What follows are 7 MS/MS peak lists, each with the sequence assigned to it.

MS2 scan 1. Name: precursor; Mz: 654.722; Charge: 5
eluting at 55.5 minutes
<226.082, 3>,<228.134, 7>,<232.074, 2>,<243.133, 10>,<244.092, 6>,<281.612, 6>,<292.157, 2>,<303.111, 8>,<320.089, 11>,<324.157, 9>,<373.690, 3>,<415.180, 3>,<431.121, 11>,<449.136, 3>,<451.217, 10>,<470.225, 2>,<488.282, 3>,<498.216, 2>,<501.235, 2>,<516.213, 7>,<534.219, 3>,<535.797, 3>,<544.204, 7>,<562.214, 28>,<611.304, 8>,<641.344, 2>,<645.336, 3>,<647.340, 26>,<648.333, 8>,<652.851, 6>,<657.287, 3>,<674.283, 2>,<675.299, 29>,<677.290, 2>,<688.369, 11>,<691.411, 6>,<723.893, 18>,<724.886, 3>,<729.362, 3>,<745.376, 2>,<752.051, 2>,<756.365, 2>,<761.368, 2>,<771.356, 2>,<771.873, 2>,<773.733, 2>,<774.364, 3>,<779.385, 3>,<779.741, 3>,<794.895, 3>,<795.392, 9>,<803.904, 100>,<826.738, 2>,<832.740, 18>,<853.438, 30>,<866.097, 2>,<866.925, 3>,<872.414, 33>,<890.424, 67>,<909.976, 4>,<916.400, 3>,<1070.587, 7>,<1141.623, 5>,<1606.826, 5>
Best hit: [Carbamyl]-C[Carbamidomethyl]QIAYARIEGDMIVC[Carbamidomethyl]AAYAHELPKYGVK
Estimated confidence: 0.90
Lower-ranked matches: -
Peak identities:
- 303.111: int. C[Carbamidomethyl]AA
- 415.180: int. IEGD
- 498.216: b4-H2O+
- 516.213: b4+
- 535.797: y9++
- 652.851: y11++
- 688.369: y12++
- 691.411: y6+
- 723.893: y13++
- 774.364: b13-NH3++
- 794.895: y14-H2O++
- 795.392: y14-NH3++
- 803.904: y14++
- 853.438: y15++
- 909.976: y16++
- 1070.587: y9+
- 1141.623: y10+
- 1606.826: y14+

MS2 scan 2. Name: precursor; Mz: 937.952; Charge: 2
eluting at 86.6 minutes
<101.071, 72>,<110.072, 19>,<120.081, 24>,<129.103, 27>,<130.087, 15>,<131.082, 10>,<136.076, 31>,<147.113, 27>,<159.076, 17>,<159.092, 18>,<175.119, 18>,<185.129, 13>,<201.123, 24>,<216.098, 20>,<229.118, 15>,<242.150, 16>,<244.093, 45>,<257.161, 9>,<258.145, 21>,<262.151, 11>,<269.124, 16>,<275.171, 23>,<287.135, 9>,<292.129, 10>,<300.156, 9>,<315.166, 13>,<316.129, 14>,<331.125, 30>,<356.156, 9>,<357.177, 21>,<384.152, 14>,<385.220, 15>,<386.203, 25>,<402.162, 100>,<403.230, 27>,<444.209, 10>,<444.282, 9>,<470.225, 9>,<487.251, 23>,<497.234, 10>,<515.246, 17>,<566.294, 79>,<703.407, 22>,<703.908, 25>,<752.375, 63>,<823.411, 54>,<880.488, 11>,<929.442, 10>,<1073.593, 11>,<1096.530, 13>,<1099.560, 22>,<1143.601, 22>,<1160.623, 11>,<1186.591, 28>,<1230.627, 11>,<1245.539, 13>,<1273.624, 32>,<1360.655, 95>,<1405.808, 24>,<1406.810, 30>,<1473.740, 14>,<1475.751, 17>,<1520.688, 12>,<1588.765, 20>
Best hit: [Acetyl]-ASQSVSSSYLAWYQQK
Estimated confidence: 0.99
Lower-ranked matches: -
Peak identities:
- 101.071: imm. Q
- 129.103: y1-H2O+
- 130.087: y1-NH3+
- 136.076: imm. Y
- 147.113: y1+
- 159.092: imm. W
- 257.161: y2-H2O+
- 258.145: y2-NH3+
- 275.171: y2+
- 315.166: int. QSV
- 385.220: y3-H2O+
- 386.203: y3-NH3+
- 403.230: y3+
- 487.251: a5+
- 497.234: b5-H2O+
- 515.246: b5+
- 566.294: y4+
- 752.375: y5+
- 823.411: y6+
- 929.442: precursor-NH3++
- 1099.560: y8+
- 1186.591: y9+
- 1273.624: y10+
- 1360.655: y11+

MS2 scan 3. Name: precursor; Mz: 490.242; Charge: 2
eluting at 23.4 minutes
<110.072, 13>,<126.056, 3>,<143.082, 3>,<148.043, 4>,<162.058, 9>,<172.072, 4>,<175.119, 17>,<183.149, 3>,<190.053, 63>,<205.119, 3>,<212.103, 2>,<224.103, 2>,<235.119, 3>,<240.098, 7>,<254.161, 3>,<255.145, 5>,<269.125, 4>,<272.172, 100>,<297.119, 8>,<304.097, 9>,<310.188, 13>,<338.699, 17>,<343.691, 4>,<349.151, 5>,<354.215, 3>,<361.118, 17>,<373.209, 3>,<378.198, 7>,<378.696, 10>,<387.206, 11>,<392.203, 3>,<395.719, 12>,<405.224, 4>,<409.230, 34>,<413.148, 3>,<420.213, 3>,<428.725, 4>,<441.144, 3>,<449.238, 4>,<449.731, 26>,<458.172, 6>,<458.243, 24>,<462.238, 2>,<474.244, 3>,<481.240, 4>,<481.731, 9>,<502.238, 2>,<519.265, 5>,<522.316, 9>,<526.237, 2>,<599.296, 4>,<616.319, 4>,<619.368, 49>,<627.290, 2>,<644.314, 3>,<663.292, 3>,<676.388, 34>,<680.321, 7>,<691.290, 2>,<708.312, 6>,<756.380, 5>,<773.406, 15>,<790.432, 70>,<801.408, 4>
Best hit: [Acetyl]-M[Oxidation]NGPLHPR
Estimated confidence: 0.99
Lower-ranked matches: -
Peak identities:
- 110.072: imm. H
- 162.058: a1+
- 172.072: int. NG
- 175.119: y1+
- 190.053: b1+
- 235.119: int. HP
- 240.098: b2-CH4SO+
- 254.161: y2-H2O+
- 255.145: y2-NH3+
- 269.125: int. NGP
- 272.172: y2+
- 297.119: b3-CH4SO+
- 304.097: b2+
- 310.188: y5++
- 338.699: y6++
- 361.118: b3+
- 387.206: y7-NH3++
- 392.203: y3-NH3+
- 395.719: y7++
- 405.224: int. GPLH
- 409.230: y3+
- 441.144: b4-NH3+
- 458.172: b4+
- 458.243: precursor-CH4SO++
- 481.240: precursor-H2O++
- 481.731: precursor-NH3++
- 522.316: y4+
- 619.368: y5+
- 644.314: b6-CH4SO+
- 676.388: y6+
- 680.321: a6+
- 691.290: b6-NH3+
- 708.312: b6+
- 773.406: y7-NH3+
- 790.432: y7+

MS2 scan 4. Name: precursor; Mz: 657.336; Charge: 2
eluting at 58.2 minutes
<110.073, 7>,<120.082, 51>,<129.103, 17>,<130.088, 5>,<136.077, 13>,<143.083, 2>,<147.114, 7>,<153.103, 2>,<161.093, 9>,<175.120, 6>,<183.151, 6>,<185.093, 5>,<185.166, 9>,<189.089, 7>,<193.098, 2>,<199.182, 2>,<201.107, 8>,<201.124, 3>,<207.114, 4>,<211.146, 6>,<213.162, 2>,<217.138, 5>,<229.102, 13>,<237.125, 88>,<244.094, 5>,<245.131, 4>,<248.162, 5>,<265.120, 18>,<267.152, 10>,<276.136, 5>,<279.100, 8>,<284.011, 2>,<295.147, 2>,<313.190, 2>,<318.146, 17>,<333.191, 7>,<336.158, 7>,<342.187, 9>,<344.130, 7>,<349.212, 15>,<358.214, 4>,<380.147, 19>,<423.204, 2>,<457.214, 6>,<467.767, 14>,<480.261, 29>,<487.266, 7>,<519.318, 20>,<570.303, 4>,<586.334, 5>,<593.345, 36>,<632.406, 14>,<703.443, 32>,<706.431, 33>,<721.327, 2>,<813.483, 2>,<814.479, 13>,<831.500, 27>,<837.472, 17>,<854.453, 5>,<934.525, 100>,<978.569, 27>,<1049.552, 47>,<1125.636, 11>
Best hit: TYDPMLLFTGR
Estimated confidence: 0.99
Lower-ranked matches: -
Peak identities:
- 120.082: imm. F
- 136.077: imm. Y
- 175.120: y1+
- 201.107: int. PM-CO
- 229.102: int. PM
- 237.125: a2+
- 265.120: b2+
- 279.100: int. YD
- 333.191: y3+
- 342.187: int. PML
- 344.130: int. DPM
- 380.147: b3+
- 457.214: int. DPML
- 467.767: y8++
- 480.261: y4+
- 593.345: y5+
- 706.431: y6+
- 721.327: b6+
- 837.472: y7+
- 934.525: y8+
- 1049.552: y9+

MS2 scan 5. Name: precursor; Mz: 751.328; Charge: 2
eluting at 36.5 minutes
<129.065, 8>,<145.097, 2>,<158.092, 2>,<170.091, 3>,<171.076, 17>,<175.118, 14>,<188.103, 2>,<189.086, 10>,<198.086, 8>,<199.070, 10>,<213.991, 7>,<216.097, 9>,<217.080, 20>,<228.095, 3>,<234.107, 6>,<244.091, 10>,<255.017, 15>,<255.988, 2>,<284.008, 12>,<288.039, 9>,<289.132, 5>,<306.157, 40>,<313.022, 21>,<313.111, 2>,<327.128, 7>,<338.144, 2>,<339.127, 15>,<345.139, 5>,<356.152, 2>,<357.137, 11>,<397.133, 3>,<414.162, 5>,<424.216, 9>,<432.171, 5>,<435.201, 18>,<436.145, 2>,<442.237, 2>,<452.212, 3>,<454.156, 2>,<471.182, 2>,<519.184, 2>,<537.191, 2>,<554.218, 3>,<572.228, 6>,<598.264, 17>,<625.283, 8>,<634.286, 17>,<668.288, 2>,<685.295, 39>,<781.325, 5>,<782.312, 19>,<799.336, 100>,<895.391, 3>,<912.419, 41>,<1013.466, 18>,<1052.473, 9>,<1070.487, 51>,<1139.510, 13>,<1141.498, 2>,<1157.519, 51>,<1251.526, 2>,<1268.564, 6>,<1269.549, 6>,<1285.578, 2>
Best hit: TDQSGTINSYEMR
Estimated confidence: 0.99
Lower-ranked matches: -
Peak identities:
- 158.092: y1-NH3+
- 175.118: y1+
- 188.103: int. QS-CO
- 189.086: a2+
- 198.086: int. QS-H2O
- 199.070: b2-H2O+
- 216.097: int. QS
- 217.080: b2+
- 244.091: int. DQ
- 289.132: y2-NH3+
- 306.157: y2+
- 327.128: b3-H2O+
- 345.139: b3+
- 414.162: b4-H2O+
- 432.171: b4+
- 435.201: y3+
- 471.182: b5-H2O+
- 572.228: b6-H2O+
- 598.264: y4+
- 634.286: y11-H2O++
- 685.295: y5+
- 781.325: y6-H2O+
- 782.312: y6-NH3+
- 799.336: y6+
- 895.391: y7-NH3+
- 912.419: y7+
- 1013.466: y8+
- 1052.473: y9-H2O+
- 1070.487: y9+
- 1139.510: y10-H2O+
- 1157.519: y10+
- 1285.578: y11+

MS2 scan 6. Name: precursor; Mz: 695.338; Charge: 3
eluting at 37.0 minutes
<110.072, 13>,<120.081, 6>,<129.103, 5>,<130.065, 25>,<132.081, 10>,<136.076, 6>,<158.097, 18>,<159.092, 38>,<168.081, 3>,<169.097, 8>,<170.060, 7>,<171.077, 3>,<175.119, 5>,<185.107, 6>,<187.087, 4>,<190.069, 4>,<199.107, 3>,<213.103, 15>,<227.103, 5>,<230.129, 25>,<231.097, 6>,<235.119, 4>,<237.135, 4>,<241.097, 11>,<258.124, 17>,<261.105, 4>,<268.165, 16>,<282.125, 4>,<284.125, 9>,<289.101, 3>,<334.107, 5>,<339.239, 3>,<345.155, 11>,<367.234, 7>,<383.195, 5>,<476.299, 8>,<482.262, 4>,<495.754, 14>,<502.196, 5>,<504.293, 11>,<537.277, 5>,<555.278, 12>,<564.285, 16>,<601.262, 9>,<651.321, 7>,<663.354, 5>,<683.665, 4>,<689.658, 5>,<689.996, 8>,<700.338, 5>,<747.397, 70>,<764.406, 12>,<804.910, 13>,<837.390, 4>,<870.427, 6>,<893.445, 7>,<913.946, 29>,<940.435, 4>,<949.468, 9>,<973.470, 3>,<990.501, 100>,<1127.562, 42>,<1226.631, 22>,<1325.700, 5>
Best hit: WASMDPAVVHPELNGAAYR
Estimated confidence: 0.99
Lower-ranked matches: -
Peak identities:
- 110.072: imm. H
- 136.076: imm. Y
- 159.092: imm. W
- 169.097: int. PA
- 175.119: y1+
- 199.107: int. PE-CO
- 227.103: int. PE
- 230.129: a2+
- 235.119: int. HP
- 237.135: int. VH
- 258.124: b2+
- 268.165: int. PAV
- 284.125: int. DPA
- 334.107: int. SMD
- 345.155: b3+
- 367.234: int. PAVV
- 383.195: int. DPAV
- 495.754: y9++
- 504.293: int. PAVVH
- 537.277: y5+
- 555.278: y10-H2O++
- 564.285: y10++
- 651.321: y6+
- 663.354: y12++
- 689.658: precursor-NH3+++
- 689.996: precursor-NH3+++ iso1
- 747.397: y14++
- 764.406: y7+
- 804.910: y15++
- 870.427: y16++
- 893.445: y8+
- 913.946: y17++
- 949.468: y18++
- 973.470: y9-NH3+
- 990.501: y9+
- 1127.562: y10+
- 1226.631: y11+
- 1325.700: y12+

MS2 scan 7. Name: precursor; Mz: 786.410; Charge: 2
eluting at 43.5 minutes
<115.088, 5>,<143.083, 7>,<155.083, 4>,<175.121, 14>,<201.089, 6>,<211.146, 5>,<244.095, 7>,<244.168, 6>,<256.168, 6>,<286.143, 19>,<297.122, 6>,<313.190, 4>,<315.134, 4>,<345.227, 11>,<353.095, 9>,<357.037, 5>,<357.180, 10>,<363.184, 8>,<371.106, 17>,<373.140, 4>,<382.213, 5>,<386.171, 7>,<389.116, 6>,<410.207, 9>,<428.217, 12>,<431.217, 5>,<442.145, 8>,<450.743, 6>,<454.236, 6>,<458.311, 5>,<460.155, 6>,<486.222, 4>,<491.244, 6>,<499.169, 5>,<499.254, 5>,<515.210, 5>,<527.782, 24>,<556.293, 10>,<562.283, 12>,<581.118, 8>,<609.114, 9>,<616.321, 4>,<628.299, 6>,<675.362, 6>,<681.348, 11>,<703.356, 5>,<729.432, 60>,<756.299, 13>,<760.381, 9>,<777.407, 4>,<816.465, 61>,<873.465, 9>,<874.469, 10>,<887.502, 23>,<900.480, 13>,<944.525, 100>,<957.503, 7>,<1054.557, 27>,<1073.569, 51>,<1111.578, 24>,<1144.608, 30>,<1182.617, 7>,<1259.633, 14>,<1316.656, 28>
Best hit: AALGDAEGASPSSLGLR
Estimated confidence: 0.99
Lower-ranked matches: -
Peak identities:
- 115.088: a2+
- 143.083: b2+
- 175.121: y1+
- 201.089: int. AE
- 244.095: int. GDA
- 256.168: b3+
- 286.143: int. LGD
- 313.190: b4+
- 345.227: y3+
- 357.180: int. ALGD
- 373.140: int. GDAE
- 410.207: b5-H2O+
- 428.217: b5+
- 458.311: y4+
- 499.254: b6+
- 628.299: b7+
- 729.432: y7+
- 777.407: precursor-H2O++
- 816.465: y8+
- 887.502: y9+
- 944.525: y10+
- 1073.569: y11+
- 1144.608: y12+
- 1259.633: y13+
- 1316.656: y14+

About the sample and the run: The sample originates from Homo sapiens. Fragment ions were generated by HCD.